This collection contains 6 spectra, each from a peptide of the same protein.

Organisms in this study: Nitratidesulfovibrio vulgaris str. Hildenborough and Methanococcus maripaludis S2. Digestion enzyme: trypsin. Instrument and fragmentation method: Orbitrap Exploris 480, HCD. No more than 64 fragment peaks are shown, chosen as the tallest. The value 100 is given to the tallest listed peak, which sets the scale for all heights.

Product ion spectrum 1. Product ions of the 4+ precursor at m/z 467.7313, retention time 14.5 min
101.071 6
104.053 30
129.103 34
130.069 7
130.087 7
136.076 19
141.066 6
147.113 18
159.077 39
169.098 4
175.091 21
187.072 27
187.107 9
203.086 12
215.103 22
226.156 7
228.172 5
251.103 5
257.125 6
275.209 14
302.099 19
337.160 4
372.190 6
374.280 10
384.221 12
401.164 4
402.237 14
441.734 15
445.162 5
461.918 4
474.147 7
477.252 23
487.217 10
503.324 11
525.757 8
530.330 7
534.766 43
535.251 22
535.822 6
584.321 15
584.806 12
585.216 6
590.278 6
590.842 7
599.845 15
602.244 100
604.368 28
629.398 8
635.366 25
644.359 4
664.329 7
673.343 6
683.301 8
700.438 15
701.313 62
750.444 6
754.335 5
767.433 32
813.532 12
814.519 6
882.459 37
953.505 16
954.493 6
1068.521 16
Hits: {"KQDDDVVDADYTEVKK": "confident"}
Peak annotations:
mz,ion
147.11,y1
275.21,y2
374.28,y3
503.32,y4
604.37,y5
767.43,y6
384.22,y6^2
882.46,y7
441.73,y7^2
953.51,y8
477.25,y8^2
1068.52,y9
534.77,y9^2
372.19,b3
487.22,b4
602.24,b5
701.31,b6
683.30,b12^2
129.10,y1-H2O
130.09,y1-NH3
525.76,y9-H2O^2
585.22,b5-NH3
159.08,int. DA-CO
187.07,int. DA
187.11,int. DV-CO
215.10,int. DV
228.17,int. VK
302.10,int. DAD
474.15,int. QDDD
101.07,imm. Q
136.08,imm. Y
Probably mixed in: MAEGAQLAVKPSAK [z=3] - b2 203.09, y4 402.24, y5 530.33, y6 629.40, y7 700.44

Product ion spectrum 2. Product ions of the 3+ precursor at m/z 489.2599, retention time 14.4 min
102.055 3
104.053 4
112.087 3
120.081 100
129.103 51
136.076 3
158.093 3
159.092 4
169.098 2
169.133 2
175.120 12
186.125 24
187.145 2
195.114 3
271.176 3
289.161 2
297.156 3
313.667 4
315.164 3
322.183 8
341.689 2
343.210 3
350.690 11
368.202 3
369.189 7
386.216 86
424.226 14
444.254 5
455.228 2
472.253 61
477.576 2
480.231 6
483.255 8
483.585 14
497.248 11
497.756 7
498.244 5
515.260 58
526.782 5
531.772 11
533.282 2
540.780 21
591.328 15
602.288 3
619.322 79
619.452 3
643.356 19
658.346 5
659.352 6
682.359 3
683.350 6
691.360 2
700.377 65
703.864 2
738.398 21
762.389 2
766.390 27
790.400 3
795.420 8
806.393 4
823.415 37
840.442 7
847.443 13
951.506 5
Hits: {"RVSEFFGKEPNR": "confident"}
Peak annotations:
mz,ion
175.12,y1
289.16,y2
386.22,y3
515.26,y4
643.36,y5
322.18,y5^2
700.38,y6
350.69,y6^2
847.44,y7
424.23,y7^2
497.76,y8^2
343.21,b3
472.25,b4
619.32,b5
766.39,b6
823.42,b7
951.51,b8
540.78,b9^2
158.09,y1-NH3
368.20,y3-H2O
369.19,y3-NH3
497.25,y4-H2O
313.67,y5-NH3^2
682.36,y6-H2O
683.35,y6-NH3
341.69,y6-H2O^2
455.23,b4-NH3
602.29,b5-NH3
806.39,b7-NH3
531.77,b9-H2O^2
591.33,a5
738.40,a6
795.42,a7
483.26,parent-H2O^3
483.59,parent-NH3^3
186.13,int. GK
102.06,imm. E
112.09,imm. R-NH3
120.08,imm. F

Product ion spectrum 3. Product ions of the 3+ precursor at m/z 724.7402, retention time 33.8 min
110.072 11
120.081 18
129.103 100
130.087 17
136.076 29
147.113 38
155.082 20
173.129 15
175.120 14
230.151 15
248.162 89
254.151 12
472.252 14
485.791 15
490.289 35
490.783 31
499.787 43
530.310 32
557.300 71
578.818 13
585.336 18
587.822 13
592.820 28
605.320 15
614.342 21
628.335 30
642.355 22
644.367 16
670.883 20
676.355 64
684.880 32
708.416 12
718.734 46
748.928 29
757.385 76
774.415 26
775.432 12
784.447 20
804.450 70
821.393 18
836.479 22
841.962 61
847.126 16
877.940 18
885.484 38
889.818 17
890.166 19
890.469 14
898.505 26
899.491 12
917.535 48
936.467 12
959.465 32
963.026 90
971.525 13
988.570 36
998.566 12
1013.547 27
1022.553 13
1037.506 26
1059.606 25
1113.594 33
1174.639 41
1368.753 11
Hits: {"SIRDLGDKLDAALKADIETK": "confident"}
Peak annotations:
mz,ion
147.11,y1
248.16,y2
490.29,y4
605.32,y5
676.36,y6
804.45,y7
917.54,y8
988.57,y9
1059.61,y10
530.31,y10^2
1174.64,y11
587.82,y11^2
644.37,y12^2
708.42,y13^2
472.25,b4
585.34,b5
642.36,b6
757.39,b7
885.48,b8
998.57,b9
499.79,b9^2
1113.59,b10
557.30,b10^2
592.82,b11^2
628.34,b12^2
1368.75,b13
684.88,b13^2
748.93,b14^2
784.45,b15^2
841.96,b16^2
898.51,b17^2
963.03,b18^2
1013.55,b19^2
129.10,y1-H2O
130.09,y1-NH3
230.15,y2-H2O
578.82,y11-H2O^2
899.49,y17-H2O^2
490.78,b9-H2O^2
173.13,a2
718.73,parent-H2O^3

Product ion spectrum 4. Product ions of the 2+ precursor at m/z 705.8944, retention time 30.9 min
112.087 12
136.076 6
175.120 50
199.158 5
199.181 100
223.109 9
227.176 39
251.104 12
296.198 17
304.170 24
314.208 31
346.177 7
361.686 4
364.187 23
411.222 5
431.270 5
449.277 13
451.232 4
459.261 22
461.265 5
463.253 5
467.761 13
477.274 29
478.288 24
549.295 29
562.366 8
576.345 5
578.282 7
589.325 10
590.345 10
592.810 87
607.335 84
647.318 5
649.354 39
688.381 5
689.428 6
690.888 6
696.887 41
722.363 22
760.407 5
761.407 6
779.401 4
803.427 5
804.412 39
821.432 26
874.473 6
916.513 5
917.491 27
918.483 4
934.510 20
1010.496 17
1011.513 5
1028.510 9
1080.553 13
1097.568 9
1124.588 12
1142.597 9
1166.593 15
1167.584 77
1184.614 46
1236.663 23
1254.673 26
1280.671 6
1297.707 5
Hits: {"IISYLVDEFRR": "confident"}
Peak annotations:
mz,ion
175.12,y1
478.29,y3
607.34,y4
722.36,y5
361.69,y5^2
821.43,y6
411.22,y6^2
934.51,y7
467.76,y7^2
1097.57,y8
549.30,y8^2
1184.61,y9
592.81,y9^2
1297.71,y10
649.35,y10^2
227.18,b2
314.21,b3
477.27,b4
689.43,b6
1080.55,b9
1236.66,b10
461.27,y3-NH3
589.33,y4-H2O
803.43,y6-H2O
804.41,y6-NH3
916.51,y7-H2O
917.49,y7-NH3
1166.59,y9-H2O
1167.58,y9-NH3
1280.67,y10-NH3
296.20,b3-H2O
459.26,b4-H2O
199.18,a2
449.28,a4
696.89,parent-H2O^2
223.11,int. SY-CO
251.10,int. SY
346.18,int. ISY-H2O
364.19,int. ISY
112.09,imm. R-NH3
136.08,imm. Y

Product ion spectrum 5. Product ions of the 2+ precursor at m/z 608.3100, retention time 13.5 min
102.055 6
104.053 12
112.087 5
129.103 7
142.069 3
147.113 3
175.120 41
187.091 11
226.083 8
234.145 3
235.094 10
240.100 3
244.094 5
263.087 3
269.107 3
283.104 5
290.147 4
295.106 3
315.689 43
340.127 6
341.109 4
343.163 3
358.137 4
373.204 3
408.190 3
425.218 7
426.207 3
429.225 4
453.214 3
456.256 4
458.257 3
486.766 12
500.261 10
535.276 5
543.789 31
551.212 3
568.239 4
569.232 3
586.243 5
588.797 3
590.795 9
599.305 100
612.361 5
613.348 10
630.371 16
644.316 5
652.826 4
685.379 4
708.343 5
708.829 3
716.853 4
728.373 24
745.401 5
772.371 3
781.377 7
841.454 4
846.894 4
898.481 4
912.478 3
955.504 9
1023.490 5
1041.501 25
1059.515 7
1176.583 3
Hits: {"ENGGIDLARDR": "confident"}
Peak annotations:
mz,ion
175.12,y1
290.15,y2
630.37,y5
315.69,y5^2
745.40,y6
373.20,y6^2
458.26,y8^2
486.77,y9^2
543.79,y10^2
244.09,b2
358.14,b4
586.24,b6
1041.50,b10
429.23,y3-NH3
500.26,y4-NH3
612.36,y5-H2O
613.35,y5-NH3
728.37,y6-NH3
841.45,y7-NH3
898.48,y8-NH3
955.50,y9-NH3
535.28,y10-NH3^2
226.08,b2-H2O
283.10,b3-H2O
340.13,b4-H2O
341.11,b4-NH3
453.21,b5-H2O
568.24,b6-H2O
1023.49,b10-H2O
102.06,a1
599.31,parent-H2O^2
343.16,int. GGID
456.26,int. DLAR
112.09,imm. R-NH3

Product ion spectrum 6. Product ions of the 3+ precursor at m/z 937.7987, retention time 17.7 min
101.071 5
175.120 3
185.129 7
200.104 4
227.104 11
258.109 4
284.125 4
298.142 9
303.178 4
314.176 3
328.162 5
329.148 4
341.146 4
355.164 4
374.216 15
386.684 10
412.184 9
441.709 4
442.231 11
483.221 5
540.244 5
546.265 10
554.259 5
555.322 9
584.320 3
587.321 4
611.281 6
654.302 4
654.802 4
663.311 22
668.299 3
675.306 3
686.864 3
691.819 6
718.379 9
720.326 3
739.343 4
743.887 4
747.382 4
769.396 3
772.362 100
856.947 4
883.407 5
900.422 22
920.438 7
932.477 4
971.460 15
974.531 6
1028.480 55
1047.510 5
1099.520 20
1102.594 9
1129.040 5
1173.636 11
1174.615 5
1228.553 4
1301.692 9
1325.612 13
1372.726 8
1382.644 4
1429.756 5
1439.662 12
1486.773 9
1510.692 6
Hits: {"LAEQLYKQQAQAGGPEAGAQPEGDAGAR": "confident"}
Peak annotations:
mz,ion
175.12,y1
303.18,y3
374.22,y4
546.27,y6
675.31,y7
772.36,y8
386.68,y8^2
900.42,y9
971.46,y10
1028.48,y11
1099.52,y12
1228.55,y13
1325.61,y14
663.31,y14^2
1382.64,y15
691.82,y15^2
1439.66,y16
720.33,y16^2
1510.69,y17
1047.51,y22^2
1129.04,y23^2
185.13,b2
314.18,b3
442.23,b4
555.32,b5
718.38,b6
974.53,b8
1102.59,b9
1173.64,b10
587.32,b10^2
1301.69,b11
1372.73,b12
686.86,b12^2
1429.76,b13
1486.77,b14
743.89,b14^2
856.95,b16^2
329.15,y7-H2O^2
441.71,y9-H2O^2
654.30,y14-H2O^2
654.80,y14-NH3^2
200.10,int. QA
227.10,int. PE
258.11,int. EQ
284.13,int. GPE
298.14,int. PEA
328.16,int. QQA
341.15,int. GGPE
355.16,int. QPE
412.18,int. QPEG
554.26,int. PEAGAQ
101.07,imm. Q

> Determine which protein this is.
Chaperone protein DnaK (dnaK, Q72DW8, Nitratidesulfovibrio vulgaris).

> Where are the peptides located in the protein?
IISYLVDEFRR (230-240), ENGGIDLARDR (241-251), RVSEFFGKEPNR (347-358), SIRDLGDKLDAALKADIETK (544-563), LAEQLYKQQAQAGGPEAGAQPEGDAGAR (593-620), KQDDDVVDADYTEVKK (621-636).

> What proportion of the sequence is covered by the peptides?
The protein has 636 residues and they cover 98 of them (15%).